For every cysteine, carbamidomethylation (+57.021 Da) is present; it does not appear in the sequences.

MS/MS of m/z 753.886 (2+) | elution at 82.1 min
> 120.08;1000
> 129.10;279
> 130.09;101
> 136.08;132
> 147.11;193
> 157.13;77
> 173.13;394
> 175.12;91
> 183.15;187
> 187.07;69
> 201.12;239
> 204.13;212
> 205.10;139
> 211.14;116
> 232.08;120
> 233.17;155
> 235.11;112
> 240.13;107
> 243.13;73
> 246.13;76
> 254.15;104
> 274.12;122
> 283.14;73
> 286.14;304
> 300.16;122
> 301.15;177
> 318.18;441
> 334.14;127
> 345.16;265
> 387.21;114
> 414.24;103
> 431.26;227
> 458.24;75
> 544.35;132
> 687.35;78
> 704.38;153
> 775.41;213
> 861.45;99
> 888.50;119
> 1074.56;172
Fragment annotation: 147.11 [y1 +K] | 204.13 [y2 +G] | 318.18 [y3 +N] | 431.26 [y4 +L] | 544.35 [y5 +L] | 704.38 [y6 +C] | 775.41 [y7 +A] | 888.50 [y8 +L] | 1074.56 [y10 +GE] | 286.14 [b3 +GDL] | 129.10 [y1-H2O] | 130.09 [y1-NH3] | 301.15 [y3-NH3] | 414.24 [y4-NH3] | 687.35 [y6-NH3] | 187.07 [int GE] | 205.10 [int FG] | 232.08 [int AC] | 243.13 [int EL] | 246.13 [int CL-CO] | 274.12 [int CL] | 300.16 [int GEL] | 334.14 [int FGE] | 345.16 [int LAC] | 387.21 [int CLL] | 458.24 [int LACL] | 120.08 [immonium F]
Top candidate: GDLFGELACLLNGK
Reliability: firm
Alternatives: none found
Chemical formula: C66H107N17O21S | Calculated mass: 1505.7548 Da | Share of listed intensity explained: 73% | Bond coverage: 10 of 13 | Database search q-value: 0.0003 | Species: Treponema denticola

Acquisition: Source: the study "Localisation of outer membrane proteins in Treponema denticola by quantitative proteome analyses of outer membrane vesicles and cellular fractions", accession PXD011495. Taxon: Treponema denticola ATCC 35405. The enzyme used for digestion was trypsin. Data were collected with HCD fragmentation on Q Exactive.